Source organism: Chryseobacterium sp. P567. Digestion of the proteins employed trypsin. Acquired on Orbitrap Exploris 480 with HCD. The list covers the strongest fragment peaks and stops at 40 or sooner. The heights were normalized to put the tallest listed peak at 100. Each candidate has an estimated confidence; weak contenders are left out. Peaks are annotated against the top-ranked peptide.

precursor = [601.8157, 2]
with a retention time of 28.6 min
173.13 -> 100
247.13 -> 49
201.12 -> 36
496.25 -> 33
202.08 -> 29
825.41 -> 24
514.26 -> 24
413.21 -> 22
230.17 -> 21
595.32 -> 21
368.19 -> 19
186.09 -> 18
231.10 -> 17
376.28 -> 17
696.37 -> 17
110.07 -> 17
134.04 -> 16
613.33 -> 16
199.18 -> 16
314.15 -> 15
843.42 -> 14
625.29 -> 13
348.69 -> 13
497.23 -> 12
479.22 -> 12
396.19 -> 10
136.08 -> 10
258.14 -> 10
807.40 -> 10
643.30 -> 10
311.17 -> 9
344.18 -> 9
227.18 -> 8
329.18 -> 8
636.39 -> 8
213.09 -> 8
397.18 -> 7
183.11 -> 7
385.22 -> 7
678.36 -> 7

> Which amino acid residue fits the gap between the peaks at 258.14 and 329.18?
The difference is 71.04, which corresponds to alanine (A), residue mass 71.04.

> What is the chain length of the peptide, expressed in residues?
It has 12 residues.

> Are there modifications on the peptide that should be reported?
No, there is none to report.

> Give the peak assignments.
134.04 [y1]; 247.13 [y2]; 201.12 [b2]; 258.14 [b3]; 329.18 [b4]; 514.26 [b6]; 613.33 [b7]; 843.42 [b9]; 183.11 [b2-H2O]; 311.17 [b4-H2O]; 368.19 [b5-H2O]; 496.25 [b6-H2O]; 497.23 [b6-NH3]; 595.32 [b7-H2O]; 696.37 [b8-H2O]; 825.41 [b9-H2O]; 173.13 [a2]; 186.09 [int GQ]; 199.18 [int II-CO]; 213.09 [int TE-H2O]; 227.18 [int II]; 231.10 [int TE]; 314.15 [int GAGQ]; 344.18 [int TEI]

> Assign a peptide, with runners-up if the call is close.
1) TVGAGQVTEIID (very strong)

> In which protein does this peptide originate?
Elongation factor Tu (tuf, A0A411DI46, Chryseobacterium indologenes), residues 384 to 395.

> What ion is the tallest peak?
m/z 173.13 is assigned as a2, that is, the first 2 residues (TV), charge 1+, minus CO.

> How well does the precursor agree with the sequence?
The m/z should be 601.8168 in theory, so the error is -1.8 ppm.